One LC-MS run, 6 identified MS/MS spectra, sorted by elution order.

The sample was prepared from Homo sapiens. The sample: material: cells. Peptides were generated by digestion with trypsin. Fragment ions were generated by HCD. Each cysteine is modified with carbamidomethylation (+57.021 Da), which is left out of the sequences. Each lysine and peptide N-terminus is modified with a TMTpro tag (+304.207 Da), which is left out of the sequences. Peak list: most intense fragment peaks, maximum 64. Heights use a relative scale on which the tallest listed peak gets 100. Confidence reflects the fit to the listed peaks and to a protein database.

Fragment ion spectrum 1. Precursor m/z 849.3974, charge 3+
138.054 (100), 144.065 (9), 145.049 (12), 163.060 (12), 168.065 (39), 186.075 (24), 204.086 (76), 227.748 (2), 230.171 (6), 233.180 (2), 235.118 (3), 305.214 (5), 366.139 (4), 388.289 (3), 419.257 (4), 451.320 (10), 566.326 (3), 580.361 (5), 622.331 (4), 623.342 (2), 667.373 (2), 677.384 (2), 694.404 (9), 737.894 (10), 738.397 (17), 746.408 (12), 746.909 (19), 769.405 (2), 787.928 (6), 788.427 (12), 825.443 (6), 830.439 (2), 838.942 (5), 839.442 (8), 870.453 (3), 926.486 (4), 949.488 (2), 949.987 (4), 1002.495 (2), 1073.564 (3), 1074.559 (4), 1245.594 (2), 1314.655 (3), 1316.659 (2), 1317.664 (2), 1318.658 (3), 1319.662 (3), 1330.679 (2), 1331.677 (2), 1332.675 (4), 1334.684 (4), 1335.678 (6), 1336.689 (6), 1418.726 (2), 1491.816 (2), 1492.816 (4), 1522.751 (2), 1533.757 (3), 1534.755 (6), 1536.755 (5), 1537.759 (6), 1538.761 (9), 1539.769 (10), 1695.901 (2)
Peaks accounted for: 138.054 is ox HexNAc fragment, 144.065 is ox HexNAc fragment, 168.065 is ox HexNAc-2H2O, 186.075 is ox HexNAc-H2O, 204.086 is ox HexNAc, 305.214 is cleaved tag, 366.139 is ox HexHexNAc, 419.257 is b1, 451.320 is y1, 566.326 is b2, 580.361 is y2, 667.373 is b3, 677.384 is y3-NH3, 694.404 is y3, 746.408 is Y0++, 746.909 is Y0++ isotope, 825.443 is y4, 926.486 is y5, 949.488 is Y2++, 949.987 is Y2++ isotope, 1073.564 is y6, 1074.559 is y6 isotope, 1491.816 is Y0
Proposed peptides:
#1 N(HexNAc2Hex4)FTMNEK, 90%
Backbone bonds with an ion: 6 of 6

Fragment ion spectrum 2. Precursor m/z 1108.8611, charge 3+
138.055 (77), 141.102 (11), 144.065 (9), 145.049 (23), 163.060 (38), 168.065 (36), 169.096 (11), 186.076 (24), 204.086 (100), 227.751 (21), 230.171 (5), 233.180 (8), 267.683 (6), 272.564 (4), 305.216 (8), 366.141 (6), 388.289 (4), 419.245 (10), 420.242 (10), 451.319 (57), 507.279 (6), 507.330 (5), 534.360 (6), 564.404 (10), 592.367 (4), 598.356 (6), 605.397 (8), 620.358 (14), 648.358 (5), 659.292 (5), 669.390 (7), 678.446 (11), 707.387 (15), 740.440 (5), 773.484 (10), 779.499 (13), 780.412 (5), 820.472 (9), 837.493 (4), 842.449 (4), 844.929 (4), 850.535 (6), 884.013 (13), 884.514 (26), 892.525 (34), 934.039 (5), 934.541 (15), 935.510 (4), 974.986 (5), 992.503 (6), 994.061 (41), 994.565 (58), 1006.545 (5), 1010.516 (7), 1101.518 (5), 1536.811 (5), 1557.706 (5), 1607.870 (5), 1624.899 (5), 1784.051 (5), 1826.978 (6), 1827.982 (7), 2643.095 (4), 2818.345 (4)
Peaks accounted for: 138.055 is ox HexNAc fragment, 144.065 is ox HexNAc fragment, 168.065 is ox HexNAc-2H2O, 186.076 is ox HexNAc-H2O, 204.086 is ox HexNAc, 305.216 is cleaved tag, 366.141 is ox HexHexNAc, 420.242 is b1, 451.319 is y1, 507.279 is b2, 564.404 is y2, 592.367 is a3, 620.358 is b3, 678.446 is y3, 707.387 is b4, 779.499 is y4, 820.472 is b5, 850.535 is y5, 892.525 is Y0++, 994.061 is Y1++, 994.565 is Y1++ isotope, 1784.051 is Y0
Proposed peptides:
#1 DSLSIN(HexNAc2Hex7)ATNIK, 90%
Backbone bonds with an ion: 10 of 10

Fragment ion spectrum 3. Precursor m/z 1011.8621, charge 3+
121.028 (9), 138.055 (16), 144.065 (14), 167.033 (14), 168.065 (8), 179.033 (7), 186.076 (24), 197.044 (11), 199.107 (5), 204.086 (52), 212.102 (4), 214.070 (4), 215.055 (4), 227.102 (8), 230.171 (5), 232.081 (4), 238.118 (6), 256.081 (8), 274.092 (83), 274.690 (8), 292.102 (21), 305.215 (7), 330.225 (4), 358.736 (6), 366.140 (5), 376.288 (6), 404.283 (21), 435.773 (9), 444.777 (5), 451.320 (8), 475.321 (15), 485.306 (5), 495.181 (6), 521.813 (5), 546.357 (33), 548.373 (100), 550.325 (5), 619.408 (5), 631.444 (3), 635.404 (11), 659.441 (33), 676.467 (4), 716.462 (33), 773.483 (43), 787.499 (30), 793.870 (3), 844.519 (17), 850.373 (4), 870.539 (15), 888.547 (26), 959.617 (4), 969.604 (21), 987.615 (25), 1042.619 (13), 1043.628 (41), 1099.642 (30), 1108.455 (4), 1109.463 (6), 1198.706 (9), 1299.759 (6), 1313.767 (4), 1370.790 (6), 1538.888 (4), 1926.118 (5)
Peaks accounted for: 138.055 is ox HexNAc fragment, 144.065 is ox HexNAc fragment, 168.065 is ox HexNAc-2H2O, 186.076 is ox HexNAc-H2O, 199.107 is int PT, 204.086 is ox HexNAc, 274.092 is ox NeuAc-H2O, 274.690 is y2++, 292.102 is ox NeuAc, 305.215 is cleaved tag, 358.736 is y4++, 366.140 is ox HexHexNAc, 376.288 is a1, 404.283 is b1, 451.320 is y1, 475.321 is b2, 521.813 is y8++, 546.357 is b3, 548.373 is y2, 550.325 is y9++, 619.408 is y3, 631.444 is a4, 659.441 is b4, 716.462 is y4, 773.483 is y5, 787.499 is b5, 844.519 is y6, 870.539 is b6-H2O, 888.547 is b6, 959.617 is a7, 969.604 is b7-H2O, 987.615 is b7, 1042.619 is y8, 1043.628 is Y0++, 1099.642 is y9, 1198.706 is y10, 1299.759 is y11, 1313.767 is b11, 1370.790 is b12, 1538.888 is b14
Proposed peptides:
#1 VAALQTVGPTAGPAPK and O-linked sugar of composition HexNAc1Hex1NeuAc2 (+947.323 Da), position not fixed by the fragments, 90%

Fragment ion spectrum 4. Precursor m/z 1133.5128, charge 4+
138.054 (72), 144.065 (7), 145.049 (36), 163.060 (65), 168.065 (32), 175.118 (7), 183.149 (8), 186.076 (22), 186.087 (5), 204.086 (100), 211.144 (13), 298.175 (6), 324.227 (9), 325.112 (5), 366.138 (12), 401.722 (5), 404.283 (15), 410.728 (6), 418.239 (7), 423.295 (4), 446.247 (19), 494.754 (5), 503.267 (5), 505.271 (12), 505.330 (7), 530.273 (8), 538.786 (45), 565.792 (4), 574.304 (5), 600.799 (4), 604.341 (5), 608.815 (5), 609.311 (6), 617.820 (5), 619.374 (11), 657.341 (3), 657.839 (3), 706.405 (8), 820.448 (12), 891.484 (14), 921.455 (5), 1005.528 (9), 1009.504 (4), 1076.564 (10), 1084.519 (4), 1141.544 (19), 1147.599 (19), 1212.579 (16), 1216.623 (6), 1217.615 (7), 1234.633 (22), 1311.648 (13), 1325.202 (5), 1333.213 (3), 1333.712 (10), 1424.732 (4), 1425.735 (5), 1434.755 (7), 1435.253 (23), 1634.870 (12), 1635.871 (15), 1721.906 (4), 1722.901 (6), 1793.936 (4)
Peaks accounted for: 138.054 is ox HexNAc fragment, 144.065 is ox HexNAc fragment, 168.065 is ox HexNAc-2H2O, 175.118 is y1, 183.149 is int PL-CO, 186.076 is ox HexNAc-H2O, 186.087 is int NA, 204.086 is ox HexNAc, 211.144 is int PL, 298.175 is int SPL, 324.227 is int PLI, 366.138 is ox HexHexNAc, 404.283 is b1, 418.239 is y4, 423.295 is int PLIV, 505.271 is y5, 505.330 is b2, 604.341 is y6, 619.374 is b3, 706.405 is b4, 820.448 is b5, 891.484 is b6, 1005.528 is b7, 1009.504 is y10, 1076.564 is b8, 1147.599 is b9, 1216.623 is b10-H2O, 1217.615 is b10-NH3, 1234.633 is b10, 1333.213 is Y0++, 1333.712 is Y0++ isotope, 1434.755 is Y1++
Proposed peptides:
#1 VTNSNANAASPLIVAGYNVSGSVR, glycosylated (about 1865 Da of glycan, composition uncertain), taking the precursor as the M+1 isotope peak, 90%

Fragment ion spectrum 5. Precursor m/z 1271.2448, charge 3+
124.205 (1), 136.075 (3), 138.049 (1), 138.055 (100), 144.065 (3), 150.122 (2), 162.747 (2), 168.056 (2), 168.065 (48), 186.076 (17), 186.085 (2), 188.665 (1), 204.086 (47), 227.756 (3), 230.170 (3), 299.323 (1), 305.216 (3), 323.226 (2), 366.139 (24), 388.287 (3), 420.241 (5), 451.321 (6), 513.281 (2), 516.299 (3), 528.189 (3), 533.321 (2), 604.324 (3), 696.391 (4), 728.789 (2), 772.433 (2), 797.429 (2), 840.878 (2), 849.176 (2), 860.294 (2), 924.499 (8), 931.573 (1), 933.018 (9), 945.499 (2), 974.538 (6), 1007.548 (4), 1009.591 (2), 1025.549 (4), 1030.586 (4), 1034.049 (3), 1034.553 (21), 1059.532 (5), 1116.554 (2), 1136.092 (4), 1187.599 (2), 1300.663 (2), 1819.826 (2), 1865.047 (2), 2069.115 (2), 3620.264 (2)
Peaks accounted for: 136.075 is Y immonium, 138.055 is ox HexNAc fragment, 144.065 is ox HexNAc fragment, 168.065 is ox HexNAc-2H2O, 186.076 is ox HexNAc-H2O, 204.086 is ox HexNAc, 305.216 is cleaved tag, 366.139 is ox HexHexNAc, 420.241 is b1, 451.321 is y1, 528.189 is ox Hex2HexNAc, 533.321 is b2, 696.391 is b3, 797.429 is b4, 933.018 is Y0++, 1034.553 is Y1++, 1059.532 is b6, 1116.554 is b7, 1136.092 is Y2++, 1187.599 is b8, 1300.663 is b9, 1865.047 is Y0
Proposed peptides:
#1 DIYTFDGALN(HexNAc4Hex7)K, 90%
Backbone bonds with an ion: 9 of 10

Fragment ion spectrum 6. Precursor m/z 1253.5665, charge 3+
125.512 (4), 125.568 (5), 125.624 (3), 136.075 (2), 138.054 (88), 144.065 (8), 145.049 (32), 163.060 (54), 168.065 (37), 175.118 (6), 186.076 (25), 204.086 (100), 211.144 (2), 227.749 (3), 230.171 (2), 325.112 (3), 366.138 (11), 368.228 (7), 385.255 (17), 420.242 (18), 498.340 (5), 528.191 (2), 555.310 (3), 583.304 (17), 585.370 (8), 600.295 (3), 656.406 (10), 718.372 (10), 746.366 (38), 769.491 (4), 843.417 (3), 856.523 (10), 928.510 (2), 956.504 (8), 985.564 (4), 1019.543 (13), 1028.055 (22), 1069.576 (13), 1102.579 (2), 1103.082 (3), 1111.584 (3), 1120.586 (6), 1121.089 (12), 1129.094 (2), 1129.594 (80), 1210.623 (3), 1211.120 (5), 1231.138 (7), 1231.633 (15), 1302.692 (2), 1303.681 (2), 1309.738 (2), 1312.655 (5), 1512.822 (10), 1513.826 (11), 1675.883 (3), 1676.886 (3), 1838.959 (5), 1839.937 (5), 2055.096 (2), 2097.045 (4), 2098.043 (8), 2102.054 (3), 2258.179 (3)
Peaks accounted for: 136.075 is Y immonium, 138.054 is ox HexNAc fragment, 144.065 is ox HexNAc fragment, 168.065 is ox HexNAc-2H2O, 175.118 is y1, 186.076 is ox HexNAc-H2O, 204.086 is ox HexNAc, 211.144 is int PI, 366.138 is ox HexHexNAc, 368.228 is y3-NH3, 385.255 is y3, 420.242 is b1, 498.340 is y4, 528.191 is ox Hex2HexNAc, 555.310 is a2, 583.304 is b2, 585.370 is y5, 656.406 is y6, 718.372 is a3, 746.366 is b3, 769.491 is y7, 843.417 is b4, 856.523 is y8, 928.510 is a5, 956.504 is b5, 985.564 is y9, 1028.055 is Y0++, 1129.594 is Y1++, 1231.138 is Y2++, 1231.633 is Y2++ isotope, 1309.738 is y12, 2055.096 is Y0, 2258.179 is Y1
Proposed peptides:
#1 DYYPIN(HexNAc2Hex8)ESLASLPLR via the M+1 peak, 90%
Backbone bonds with an ion: 13 of 14